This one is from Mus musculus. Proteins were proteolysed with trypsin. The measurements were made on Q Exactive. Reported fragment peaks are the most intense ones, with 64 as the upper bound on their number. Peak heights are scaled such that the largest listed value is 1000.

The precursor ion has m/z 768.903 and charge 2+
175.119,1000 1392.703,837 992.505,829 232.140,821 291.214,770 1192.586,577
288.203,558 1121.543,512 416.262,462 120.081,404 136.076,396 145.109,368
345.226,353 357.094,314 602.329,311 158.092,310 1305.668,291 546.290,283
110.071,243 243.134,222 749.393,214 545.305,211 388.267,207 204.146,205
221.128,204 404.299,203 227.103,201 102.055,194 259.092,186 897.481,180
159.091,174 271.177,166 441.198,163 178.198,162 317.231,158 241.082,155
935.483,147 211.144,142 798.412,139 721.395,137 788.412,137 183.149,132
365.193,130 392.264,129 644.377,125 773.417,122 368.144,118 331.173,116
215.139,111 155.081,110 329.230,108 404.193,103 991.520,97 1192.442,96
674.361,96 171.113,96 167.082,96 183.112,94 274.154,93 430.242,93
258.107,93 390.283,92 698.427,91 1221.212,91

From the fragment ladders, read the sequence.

The precursor m/z of 768.903 at charge 2+ translates to a neutral mass of 1535.791 Da.

y series read C-terminus first; origin at water plus a proton (19.018):
y1 175.119: +156.101 = R
y2 288.203: +113.084 = L/I
y4 546.290: +258.087 = a mass that would fit E + E
y6 788.412: +242.122 = a gap (could be E + L/I, in either order)
y7 935.483: +147.071 = F
y8 992.505: +57.022 = G
y9 1121.543: +129.038 = E
y10 1192.586: +71.043 = A
y11 1305.668: +113.082 = L/I
Last y ion to MH+: 231.13 = S with the terminal +144.10

Stepping through the b ions from the N-terminus, beginning from a proton (1.007):
b1 232.140: +231.133 = S with the terminal +144.10
b2 345.226: +113.086 = L/I
b3 416.262: +71.036 = A
b4 545.305: +129.043 = E
b5 602.329: +57.024 = G
b6 749.393: +147.064 = F
b8 991.520: +242.127 = a gap (could be E + L/I, in either order)

Putting the steps together: [iTRAQ4plex]-SLAEGF[242.127][258.087]LR. This is not a full sequence. L is written for L/I.

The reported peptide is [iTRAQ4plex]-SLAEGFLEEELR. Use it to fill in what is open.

LE weighs 242.127, for the gap of 242.127.
EE weighs 258.085, for the gap of 258.087.
The whole peptide comes to 1535.795 Da, against 1535.791 measured.

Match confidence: near certain, 99%
Labelled peaks:
mz,ion
102.055,imm(E)
120.081,imm(F)
145.109,whole tag
158.092,y1-NH3
175.119,y1
204.146,a1
215.139,int LE-CO
232.140,b1
241.082,int EE-H2O
243.134,int LE
258.107,int AEG
259.092,int EE
271.177,y2-NH3
288.203,y2
317.231,a2
345.226,b2
388.267,a3
416.262,b3
545.305,b4
546.290,y4
602.329,b5
721.395,a6
749.393,b6
788.412,y6
935.483,y7
991.520,b8
992.505,y8
1121.543,y9
1192.586,y10
1305.668,y11